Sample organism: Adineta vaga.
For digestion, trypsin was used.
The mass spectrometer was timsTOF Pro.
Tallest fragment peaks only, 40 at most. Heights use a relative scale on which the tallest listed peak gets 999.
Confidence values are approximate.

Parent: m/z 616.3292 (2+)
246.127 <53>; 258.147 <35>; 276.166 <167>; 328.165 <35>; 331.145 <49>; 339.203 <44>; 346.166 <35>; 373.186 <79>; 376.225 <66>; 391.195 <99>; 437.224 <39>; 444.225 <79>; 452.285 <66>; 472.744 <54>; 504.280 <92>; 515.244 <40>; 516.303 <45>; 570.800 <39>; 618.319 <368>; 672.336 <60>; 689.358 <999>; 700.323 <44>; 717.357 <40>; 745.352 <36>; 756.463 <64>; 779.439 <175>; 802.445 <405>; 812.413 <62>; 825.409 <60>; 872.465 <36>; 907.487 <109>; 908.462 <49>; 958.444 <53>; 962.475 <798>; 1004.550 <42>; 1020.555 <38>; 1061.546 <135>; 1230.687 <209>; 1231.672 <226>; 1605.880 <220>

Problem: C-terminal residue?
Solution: R, arginine.

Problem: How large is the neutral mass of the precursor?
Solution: The expression (m/z − 1.00728) × 2 evaluates to 1230.644 Da.

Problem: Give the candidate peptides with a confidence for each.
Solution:
* GLVC(+57.02)LANLDTR - near certain

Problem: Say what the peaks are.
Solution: y2 (276.17); y3 (391.20); y4 (504.28); y5 (618.32); y6 (689.36); y7 (802.45); y8 (962.48); y9 (1061.55); y3-18 (373.19); y6-17 (672.34); y8-18(2+) (472.74); int. VC(+57.02)LA (444.23)

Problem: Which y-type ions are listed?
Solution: y2, y3, y4, y5, y6, y7, y8 and y9.